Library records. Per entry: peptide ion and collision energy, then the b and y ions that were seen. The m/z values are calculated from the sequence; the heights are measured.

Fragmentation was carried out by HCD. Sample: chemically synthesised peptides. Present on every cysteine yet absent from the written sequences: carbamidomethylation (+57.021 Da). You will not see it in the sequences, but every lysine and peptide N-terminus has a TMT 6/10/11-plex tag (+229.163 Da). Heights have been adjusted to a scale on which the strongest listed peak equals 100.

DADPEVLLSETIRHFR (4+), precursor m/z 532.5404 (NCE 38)
x:175.12 h:14 ion:y1
x:322.19 h:2 ion:y2
x:345.20 h:5 ion:b1
x:415.24 h:7 ion:y6(2+)
x:416.23 h:10 ion:b2
x:459.25 h:6 ion:y3
x:479.76 h:4 ion:y7(2+)
x:523.28 h:48 ion:y8(2+)
x:531.26 h:100 ion:b3
x:571.31 h:8 ion:y14(3+)
x:579.82 h:84 ion:y9(2+)
x:628.31 h:17 ion:b4
x:636.36 h:92 ion:y10(2+)
x:685.90 h:51 ion:y11(2+)
x:750.42 h:8 ion:y12(2+)
x:757.36 h:64 ion:b5
x:856.42 h:17 ion:b6
x:969.51 h:3 ion:b7

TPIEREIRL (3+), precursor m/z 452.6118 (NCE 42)
x:132.10 h:3 ion:y1
x:201.15 h:4 ion:y3(2+)
x:288.20 h:33 ion:y2
x:331.22 h:100 ion:b1
x:343.72 h:4 ion:y5(2+)
x:401.29 h:16 ion:y3
x:408.24 h:3 ion:y6(2+)
x:413.75 h:12 ion:b5(2+)
x:428.27 h:2 ion:b2
x:464.78 h:8 ion:y7(2+)
x:478.27 h:15 ion:b6(2+)
x:513.31 h:9 ion:y8(2+)
x:530.33 h:9 ion:y4
x:534.82 h:6 ion:b7(2+)
x:541.35 h:14 ion:b3
x:670.40 h:8 ion:b4
x:1025.61 h:2 ion:y8

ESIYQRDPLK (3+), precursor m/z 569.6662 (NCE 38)
x:293.71 h:9 ion:y3(2+)
x:351.22 h:2 ion:y4(2+)
x:359.21 h:15 ion:b1
x:376.28 h:60 ion:y1
x:446.24 h:17 ion:b2
x:489.36 h:17 ion:y2
x:493.30 h:2 ion:y6(2+)
x:503.78 h:15 ion:b6(2+)
x:559.33 h:42 ion:b3
x:561.29 h:73 ion:b7(2+)
x:574.83 h:3 ion:y7(2+)
x:586.41 h:100 ion:y3
x:631.38 h:1 ion:y8(2+)
x:666.36 h:4 ion:b9(2+)
x:674.89 h:9 ion:y9(2+)
x:701.44 h:14 ion:y4
x:722.39 h:19 ion:b4
x:850.45 h:7 ion:b5

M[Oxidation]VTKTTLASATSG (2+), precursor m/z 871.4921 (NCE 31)
x:163.07 h:7 ion:y2
x:264.12 h:12 ion:y3
x:377.21 h:14 ion:b1
x:422.19 h:3 ion:y5
x:476.27 h:7 ion:b2
x:493.23 h:3 ion:y6
x:568.84 h:23 ion:b6(2+)
x:577.32 h:3 ion:b3
x:606.31 h:2 ion:y7
x:625.38 h:56 ion:b7(2+)
x:660.90 h:80 ion:b8(2+)
x:704.42 h:87 ion:b9(2+)
x:739.94 h:81 ion:b10(2+)
x:790.46 h:100 ion:b11(2+)
x:833.98 h:29 ion:b12(2+)
x:934.58 h:2 ion:b4
x:1136.67 h:2 ion:b6
x:1165.66 h:7 ion:y10
x:1249.76 h:5 ion:b7
x:1266.71 h:9 ion:y11
x:1320.80 h:5 ion:b8
x:1365.78 h:9 ion:y12

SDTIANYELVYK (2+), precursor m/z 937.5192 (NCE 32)
x:317.20 h:15 ion:b1
x:376.28 h:100 ion:y1
x:432.23 h:72 ion:b2
x:533.28 h:50 ion:b3
x:539.34 h:95 ion:y2
x:638.41 h:37 ion:y3
x:646.36 h:55 ion:b4
x:717.40 h:45 ion:b5
x:751.49 h:34 ion:y4
x:831.44 h:47 ion:b6
x:880.53 h:22 ion:y5
x:994.50 h:25 ion:b7
x:1043.60 h:21 ion:y6
x:1123.55 h:59 ion:b8
x:1157.64 h:28 ion:y7
x:1228.68 h:40 ion:y8
x:1236.63 h:43 ion:b9
x:1335.70 h:43 ion:b10
x:1341.76 h:9 ion:y9
x:1442.81 h:23 ion:y10
x:1498.76 h:16 ion:b11
x:1557.84 h:7 ion:y11

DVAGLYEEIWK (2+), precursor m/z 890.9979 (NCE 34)
x:345.20 h:97 ion:b1
x:376.28 h:100 ion:y1
x:444.27 h:74 ion:b2
x:515.30 h:55 ion:b3
x:562.36 h:97 ion:y2
x:572.32 h:54 ion:b4
x:675.44 h:38 ion:y3
x:685.41 h:71 ion:b5
x:804.48 h:30 ion:y4
x:848.47 h:33 ion:b6
x:933.52 h:25 ion:y5
x:977.51 h:31 ion:b7
x:1096.59 h:31 ion:y6
x:1106.56 h:58 ion:b8
x:1209.67 h:9 ion:y7
x:1219.64 h:36 ion:b9
x:1266.69 h:23 ion:y8
x:1337.73 h:23 ion:y9
x:1405.72 h:9 ion:b10
x:1436.80 h:14 ion:y10

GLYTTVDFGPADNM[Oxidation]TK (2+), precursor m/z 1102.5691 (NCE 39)
x:287.19 h:73 ion:b1
x:376.28 h:90 ion:y1
x:400.28 h:100 ion:b2
x:477.32 h:40 ion:y2
x:563.34 h:67 ion:b3
x:624.36 h:3 ion:y3
x:664.39 h:46 ion:b4
x:738.40 h:11 ion:y4
x:765.43 h:39 ion:b5
x:853.43 h:2 ion:y5
x:864.50 h:16 ion:b6
x:979.53 h:64 ion:b7
x:1021.52 h:2 ion:y7
x:1078.54 h:3 ion:y8
x:1126.60 h:11 ion:b8
x:1183.62 h:10 ion:b9
x:1225.61 h:2 ion:y9
x:1466.74 h:2 ion:b12

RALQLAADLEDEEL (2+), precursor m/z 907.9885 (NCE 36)
x:132.10 h:4 ion:y1
x:261.14 h:1 ion:y2
x:386.27 h:4 ion:b1
x:457.31 h:2 ion:b2
x:477.31 h:9 ion:b7(2+)
x:534.82 h:100 ion:b8(2+)
x:570.39 h:3 ion:b3
x:591.36 h:13 ion:b9(2+)
x:655.89 h:17 ion:b10(2+)
x:698.45 h:6 ion:b4
x:713.40 h:59 ion:b11(2+)
x:777.92 h:17 ion:b12(2+)
x:811.54 h:4 ion:b5
x:842.44 h:7 ion:b13(2+)
x:882.57 h:6 ion:b6
x:953.61 h:4 ion:b7
x:1068.64 h:18 ion:b8
x:1181.72 h:3 ion:b9
x:1310.76 h:3 ion:b10
x:1425.79 h:6 ion:b11
x:1554.83 h:1 ion:b12

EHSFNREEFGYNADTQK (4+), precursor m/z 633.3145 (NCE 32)
x:248.64 h:3 ion:b2(2+)
x:252.67 h:9 ion:y2(2+)
x:292.16 h:4 ion:b3(2+)
x:303.19 h:18 ion:y3(2+)
x:359.21 h:5 ion:b1
x:360.71 h:2 ion:y4(2+)
x:365.69 h:2 ion:b4(2+)
x:376.28 h:100 ion:y1
x:420.21 h:2 ion:b8(3+)
x:469.23 h:3 ion:b9(3+)
x:488.24 h:11 ion:b10(3+)
x:496.27 h:4 ion:b2
x:500.76 h:3 ion:b6(2+)
x:504.33 h:61 ion:y2
x:542.59 h:5 ion:b11(3+)
x:565.28 h:4 ion:b7(2+)
x:580.60 h:31 ion:b12(3+)
x:583.30 h:2 ion:b3
x:604.28 h:15 ion:b13(3+)
x:605.38 h:48 ion:y3
x:629.80 h:22 ion:b8(2+)
x:642.63 h:4 ion:b14(3+)
x:676.31 h:7 ion:b15(3+)
x:703.34 h:18 ion:b9(2+)
x:720.41 h:27 ion:y4
x:731.85 h:76 ion:b10(2+)
x:791.45 h:5 ion:y5
x:813.38 h:57 ion:b11(2+)
x:870.40 h:58 ion:b12(2+)
x:905.49 h:1 ion:y6
x:905.92 h:16 ion:b13(2+)
x:963.43 h:26 ion:b14(2+)
x:1013.96 h:2 ion:b15(2+)